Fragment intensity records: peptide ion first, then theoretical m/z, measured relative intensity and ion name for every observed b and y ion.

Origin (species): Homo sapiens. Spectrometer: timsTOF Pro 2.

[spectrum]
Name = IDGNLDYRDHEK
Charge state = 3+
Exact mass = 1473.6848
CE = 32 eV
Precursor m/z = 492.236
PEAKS
276.1554=21 <y2>
413.2143=53 <y3>
424.2065=100 <y6²⁺>
513.2667=18 <b5>
528.2413=54 <y4>
538.2620=39 <y8²⁺>
595.2834=67 <y9²⁺>
623.7942=57 <y10²⁺>
681.3077=68 <y11²⁺>
684.3423=39 <y5>
847.4057=43 <y6>
947.4581=24 <b8>
962.4326=69 <y7>

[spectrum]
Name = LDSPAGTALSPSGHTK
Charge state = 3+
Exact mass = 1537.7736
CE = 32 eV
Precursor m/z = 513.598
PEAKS
229.1183=48 <b2>
313.6665=50 <y6²⁺>
357.1825=8 <y7²⁺>
385.2194=48 <y3>
413.2031=30 <b4>
442.2408=53 <y4>
529.2729=38 <y5>
626.3256=41 <y6>
646.3175=21 <b14²⁺>
713.3464=81 <b8>
713.3521=38 <y15²⁺>
713.3577=47 <y7>
826.4305=32 <b9>
826.4418=100 <y8>
897.4789=43 <y9>
998.5266=31 <y10>
1055.5480=28 <y11>
1126.5851=44 <y12>

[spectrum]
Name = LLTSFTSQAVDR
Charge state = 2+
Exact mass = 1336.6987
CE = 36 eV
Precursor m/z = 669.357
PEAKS
328.2231=59 <b3>
389.2143=92 <y3>
588.3100=30 <y5>
675.3420=40 <y6>
776.3897=100 <y7>
923.4581=31 <y8>
1010.4902=90 <y9>
1111.5378=20 <y10>

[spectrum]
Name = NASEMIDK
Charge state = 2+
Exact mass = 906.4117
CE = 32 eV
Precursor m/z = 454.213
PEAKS
262.1397=100 <y2>
375.2238=36 <y3>
506.2643=56 <y4>
635.3069=22 <y5>
722.3389=69 <y6>

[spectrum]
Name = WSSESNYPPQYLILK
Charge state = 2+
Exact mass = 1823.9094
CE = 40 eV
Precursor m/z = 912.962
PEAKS
274.1186=100 <b2>
854.3315=65 <b7>
874.5397=73 <y7>
971.5924=98 <y8>
1176.4956=44 <b10>

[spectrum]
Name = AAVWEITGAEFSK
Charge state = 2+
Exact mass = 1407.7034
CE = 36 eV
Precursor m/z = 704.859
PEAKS
242.1499=25 <b3>
381.2133=24 <y3>
428.2292=32 <b4>
510.2558=22 <y4>
581.2930=25 <y5>
638.3144=47 <y6>
670.3559=15 <b6>
739.3621=30 <y7>
852.4462=100 <y8>
981.4888=30 <y9>
1167.5681=30 <y10>

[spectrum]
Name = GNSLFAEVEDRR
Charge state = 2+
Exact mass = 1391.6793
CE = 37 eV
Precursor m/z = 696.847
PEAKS
259.1037=100 <b3>
331.2201=74 <y2>
372.1878=77 <b4>
446.2470=86 <y3>
519.2562=46 <b5>
575.2896=79 <y4>
590.2933=50 <b6>
719.3359=19 <b7>
803.4006=96 <y6>
818.4043=13 <b8>
874.4377=83 <y7>
1021.5062=76 <y8>

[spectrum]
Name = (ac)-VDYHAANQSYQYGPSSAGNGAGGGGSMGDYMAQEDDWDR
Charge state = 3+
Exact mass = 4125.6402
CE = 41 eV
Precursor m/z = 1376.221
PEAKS
699.3097=100 <b6>
941.4112=96 <b8>
1191.5065=49 <b10>
1319.5651=20 <b11>
1500.5696=18 <y12>

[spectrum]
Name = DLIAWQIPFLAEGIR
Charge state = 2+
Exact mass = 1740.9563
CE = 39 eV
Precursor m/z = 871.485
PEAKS
229.1183=55 <b2>
342.2024=28 <b3>
413.2395=33 <b4>
545.3042=68 <y5>
599.3188=32 <b5>
727.3774=36 <b6>
840.4614=45 <b7>
902.5094=100 <y8>
1015.5935=98 <y9>
1143.6521=40 <y10>
1329.7313=17 <y11>
1400.7686=7 <y12>

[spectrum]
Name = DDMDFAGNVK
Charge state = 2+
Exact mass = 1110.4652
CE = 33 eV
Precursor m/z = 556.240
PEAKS
231.0612=97 <b2>
417.2456=62 <y4>
488.2827=46 <y5>
635.3511=100 <y6>
750.3781=49 <y7>
881.4186=8 <y8>

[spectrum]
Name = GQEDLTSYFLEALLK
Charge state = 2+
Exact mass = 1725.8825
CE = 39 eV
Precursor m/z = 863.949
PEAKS
315.1299=59 <b3>
373.2809=72 <y3>
430.1569=52 <b4>
444.3181=69 <y4>
543.2409=76 <b5>
573.3607=90 <y5>
644.2886=62 <b6>
686.4447=49 <y6>
731.3206=88 <b7>
833.5131=100 <y7>
894.3840=34 <b8>
996.5764=88 <y8>
1083.6085=91 <y9>
1184.6561=54 <y10>
1283.5790=26 <b11>
1297.7402=13 <y11>
1412.7672=13 <y12>
1541.8097=23 <y13>

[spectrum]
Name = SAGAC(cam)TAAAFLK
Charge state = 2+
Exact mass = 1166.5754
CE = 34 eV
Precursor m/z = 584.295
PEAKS
216.0979=85 <b3>
260.1969=55 <y2>
407.2653=99 <y3>
447.1656=54 <b5>
478.3024=52 <y4>
549.3395=76 <y5>
620.3766=98 <y6>
690.2875=61 <b8>
721.4243=100 <y7>
881.4550=75 <y8>
1009.5135=9 <y10>

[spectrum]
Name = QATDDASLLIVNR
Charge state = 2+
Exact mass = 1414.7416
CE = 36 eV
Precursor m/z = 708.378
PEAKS
289.1619=74 <y2>
301.1506=56 <b3>
388.2303=59 <y3>
501.3144=96 <y4>
602.2416=50 <b6>
614.3984=100 <y5>
727.4825=50 <y6>
802.3577=37 <b8>
814.5145=60 <y7>
885.5516=35 <y8>
1000.5786=32 <y9>
1115.6055=8 <y10>
1216.6532=21 <y11>
1287.6903=55 <y12>